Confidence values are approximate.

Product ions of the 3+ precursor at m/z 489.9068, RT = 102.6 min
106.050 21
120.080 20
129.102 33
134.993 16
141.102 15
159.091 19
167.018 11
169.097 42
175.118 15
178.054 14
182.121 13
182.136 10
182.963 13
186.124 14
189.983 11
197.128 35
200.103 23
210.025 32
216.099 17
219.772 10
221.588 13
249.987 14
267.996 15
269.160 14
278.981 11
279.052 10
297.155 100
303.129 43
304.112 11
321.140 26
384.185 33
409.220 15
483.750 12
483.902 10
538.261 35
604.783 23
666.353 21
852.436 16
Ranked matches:
#1 QLEMNWKEFSR, 99%
Mods: none | Formula: C65H98N18O19S | Calculated mass: 1466.6976 Da | Mass error: +0.6 ppm | Bonds covered: 5 of 10 | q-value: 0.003 | Protein match: Uncharacterized protein (C3747_14g205, A0A2V2V5T3) | Protein positions: 141-151 | Measured neutral mass: 1466.699 Da
Peaks accounted for: immonium F (120.080); immonium W (159.091); y1 (175.118); y3 (409.220); p-H2O+++ (483.902); y4 (538.261); y9-H2O++ (604.783); y5 (666.353); y6 (852.436)

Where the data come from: Species in the dataset: Leishmania tarentolae and Trypanosoma cruzi cruzi. Peptides were generated by digestion with trypsin. The peptides were measured on Q Exactive.